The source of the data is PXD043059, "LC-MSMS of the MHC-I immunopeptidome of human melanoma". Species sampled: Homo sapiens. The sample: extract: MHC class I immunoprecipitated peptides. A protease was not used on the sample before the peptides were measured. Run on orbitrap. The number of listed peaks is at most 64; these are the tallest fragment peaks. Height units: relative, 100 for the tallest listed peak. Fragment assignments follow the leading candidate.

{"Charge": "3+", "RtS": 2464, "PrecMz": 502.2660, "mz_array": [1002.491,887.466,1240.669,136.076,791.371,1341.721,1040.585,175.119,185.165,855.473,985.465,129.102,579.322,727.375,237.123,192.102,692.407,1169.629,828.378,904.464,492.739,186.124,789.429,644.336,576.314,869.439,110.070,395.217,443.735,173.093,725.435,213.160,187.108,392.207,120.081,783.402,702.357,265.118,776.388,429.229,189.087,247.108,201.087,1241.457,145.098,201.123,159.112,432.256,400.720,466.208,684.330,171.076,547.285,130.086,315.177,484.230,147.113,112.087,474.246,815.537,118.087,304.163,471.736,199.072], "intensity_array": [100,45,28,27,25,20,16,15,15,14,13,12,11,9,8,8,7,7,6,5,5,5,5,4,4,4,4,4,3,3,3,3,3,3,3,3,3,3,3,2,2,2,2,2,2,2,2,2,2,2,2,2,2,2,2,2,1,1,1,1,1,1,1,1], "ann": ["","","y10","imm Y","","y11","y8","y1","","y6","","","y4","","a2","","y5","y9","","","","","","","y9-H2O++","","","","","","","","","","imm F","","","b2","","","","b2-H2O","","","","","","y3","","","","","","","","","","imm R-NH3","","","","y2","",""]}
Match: YTAEGKYIFKER
Estimated confidence: confident, 99%
Mods: none | Chemical formula: C70H105N17O20 | Theoretical neutral mass: 1503.7722 Da | Mass error: +2.6 ppm | Bonds covered: 10 of 11 | Protein: Activating signal cointegrator 1 complex subunit 1 (ASCC1, Q8N9N2) | Residues: 326-337 | Organism: Homo sapiens